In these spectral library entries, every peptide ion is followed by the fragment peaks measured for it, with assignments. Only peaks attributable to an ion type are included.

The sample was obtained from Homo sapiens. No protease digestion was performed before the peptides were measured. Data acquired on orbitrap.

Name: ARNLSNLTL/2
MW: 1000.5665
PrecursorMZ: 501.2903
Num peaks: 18
132.102 18 y1
211.119 5 b2-NH3
215.139 11 y2-H2O
228.146 4 b2
233.150 22 y2
319.672 3 b6-H2O^2+
325.162 4 b3-NH3
342.189 4 b3
427.278 3 a4
455.273 10 b4
524.296 5 b5-H2O
542.306 8 b5
628.350 14 a6
639.322 4 b6-NH3
656.347 100 b6
741.436 73 a7
769.433 25 b7
852.468 8 b8-H2O
Estimated probability: 99%